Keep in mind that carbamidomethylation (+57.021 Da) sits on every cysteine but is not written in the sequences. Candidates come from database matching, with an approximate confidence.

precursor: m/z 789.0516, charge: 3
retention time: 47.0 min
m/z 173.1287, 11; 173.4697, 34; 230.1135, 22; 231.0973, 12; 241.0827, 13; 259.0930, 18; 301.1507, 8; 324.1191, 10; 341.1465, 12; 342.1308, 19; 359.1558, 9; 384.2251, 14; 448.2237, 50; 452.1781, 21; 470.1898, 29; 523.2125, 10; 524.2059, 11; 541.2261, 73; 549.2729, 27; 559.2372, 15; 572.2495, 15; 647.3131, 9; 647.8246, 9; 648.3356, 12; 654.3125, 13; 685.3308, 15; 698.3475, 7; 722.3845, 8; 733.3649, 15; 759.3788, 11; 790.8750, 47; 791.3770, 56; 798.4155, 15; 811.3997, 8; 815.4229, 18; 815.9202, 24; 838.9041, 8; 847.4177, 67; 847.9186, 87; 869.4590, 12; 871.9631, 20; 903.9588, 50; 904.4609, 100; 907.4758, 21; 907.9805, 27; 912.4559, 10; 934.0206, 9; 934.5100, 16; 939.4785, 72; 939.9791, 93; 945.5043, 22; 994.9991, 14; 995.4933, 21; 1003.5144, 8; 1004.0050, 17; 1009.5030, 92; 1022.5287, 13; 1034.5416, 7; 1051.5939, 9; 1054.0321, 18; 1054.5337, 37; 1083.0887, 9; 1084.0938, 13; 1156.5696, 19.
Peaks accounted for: 448.2237 = y4, 549.2729 = y5 +T, 648.3356 = y6 +V, 811.3997 = y7 +Y, 912.4559 = y8 +T, 1009.5030 = y9 +P, 1156.5696 = y10 +F, 647.3131 = y11(2+) +H, 733.3649 = y13(2+) +AT, 790.8750 = y14(2+) +D, 847.4177 = y15(2+) +I, 903.9588 = y16(2+) +L, 939.4785 = y17(2+) +A, 1003.5144 = y18(2+) +Q, 1054.0321 = y19(2+) +T, 259.0930 = b2 +EE, 559.2372 = b5 +TQA, 384.2251 = y4-64, 945.5043 = y9-64, 815.4229 = y15-64(2+), 838.9041 = y15-17(2+), 871.9631 = y16-64(2+), 907.4758 = y17-64(2+), 994.9991 = y18-17(2+), 241.0827 = b2-18, 342.1308 = b3-18, 470.1898 = b4-18, 541.2261 = b5-18, 654.3125 = b6-18, 231.0973 = a2, 230.1135 = int TQ, 301.1507 = int TQA, 341.1465 = int ETQ-18, 359.1558 = int ETQ, 791.3770 = y14(2+) 13C, 815.9202 = y15-64(2+) 13C, 847.9186 = y15(2+) 13C, 904.4609 = y16(2+) 13C, 907.9805 = y17-64(2+) 13C, 939.9791 = y17(2+) 13C, 995.4933 = y18-17(2+) 13C, 1054.5337 = y19(2+) 13C
Match: EETQALIDATHFPTYVTPM(+15.99)GK
Certainty: very high, 99%
Mods: oxidation on M19 | Protein match: Pyruvate decarboxylase (SJAG_02734, B6K115) | Position in protein: 233-253 | Taxon: Schizosaccharomyces japonicus | Observed mass: 2364.133 Da | Residues the ladder does not order: A9-T10, P18-K21

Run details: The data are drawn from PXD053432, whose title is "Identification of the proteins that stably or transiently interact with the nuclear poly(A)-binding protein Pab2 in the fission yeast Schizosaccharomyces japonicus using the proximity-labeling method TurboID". The analysed material came from Schizosaccharomyces japonicus. Conditions of this sample: material: vegetative cells; genotype: parental strain (untagged); treatment: no bait (parental control); extract: streptavidin enrichment of biotinylated proteins. The peptides come from proteins digested with trypsin. Spectra were recorded on Orbitrap Fusion using HCD fragmentation.